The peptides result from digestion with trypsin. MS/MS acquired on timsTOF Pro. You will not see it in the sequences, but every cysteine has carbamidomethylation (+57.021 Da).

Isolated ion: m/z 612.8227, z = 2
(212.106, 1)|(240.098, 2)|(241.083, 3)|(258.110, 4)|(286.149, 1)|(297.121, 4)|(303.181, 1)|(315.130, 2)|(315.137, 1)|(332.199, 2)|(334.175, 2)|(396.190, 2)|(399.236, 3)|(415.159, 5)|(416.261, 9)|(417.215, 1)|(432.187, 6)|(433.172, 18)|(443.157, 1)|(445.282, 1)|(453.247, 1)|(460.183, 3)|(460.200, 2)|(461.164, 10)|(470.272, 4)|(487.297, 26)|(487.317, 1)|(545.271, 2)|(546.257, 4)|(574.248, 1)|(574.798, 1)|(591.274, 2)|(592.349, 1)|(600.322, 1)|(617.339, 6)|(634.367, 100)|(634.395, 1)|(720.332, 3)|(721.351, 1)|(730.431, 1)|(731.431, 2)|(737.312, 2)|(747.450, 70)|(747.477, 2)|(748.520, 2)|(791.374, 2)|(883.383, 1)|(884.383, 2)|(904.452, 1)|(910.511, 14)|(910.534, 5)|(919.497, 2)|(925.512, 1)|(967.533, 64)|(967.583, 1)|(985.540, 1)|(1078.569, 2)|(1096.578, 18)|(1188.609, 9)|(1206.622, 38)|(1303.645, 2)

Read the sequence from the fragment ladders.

The precursor m/z of 612.8227 at charge 2+ translates to a neutral mass of 1223.631 Da.

y series, C-terminal residue first, counted from water plus a proton (19.018):
y2 303.181: +284.163 = a mass that would fit Q + R
y3 416.261: +113.080 = L/I
y4 487.297: +71.036 = A
y5 634.367: +147.070 = F
y6 747.450: +113.083 = L/I
y7 910.511: +163.061 = Y
y8 967.533: +57.022 = G
y9 1096.578: +129.045 = E
What is left from the last y ion to MH+: 128.06 = Q

We read the b series from the N-terminus, starting from a proton (1.007):
b2 258.110: +257.103 = a mass that would fit A + W, or C(+57.02) + P, or E + Q
b3 315.130: +57.020 = G
b5 591.274: +276.144 = a mass that would fit L/I + Y

So far the sequence reads QEGYLFAL[gap 284.163], with masses in place of the unread parts. Each L may be isoleucine.

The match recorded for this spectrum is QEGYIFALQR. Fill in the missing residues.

QR accounts for the 284.163 gap (calc. 284.160).
The peptide's calculated mass is 1223.630 Da.

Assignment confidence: 99%
Annotated peaks:
240.10	b2-18
241.08	b2-17
258.11	b2
286.15	y2-17
297.12	b3-18
303.18	y2
315.13	b3
332.20	internal IFA
334.18	internal GYI
399.24	y3-17
416.26	y3
445.28	internal IFAL
460.18	b4-18
461.16	b4-17
470.27	y4-17
487.30	y4
574.25	b5-17
591.27	b5
617.34	y5-17
634.37	y5
720.33	b6-18
730.43	y6-17
747.45	y6
791.37	b7-18
904.45	b8-18
910.51	y7
967.53	y8
1078.57	y9-18
1096.58	y9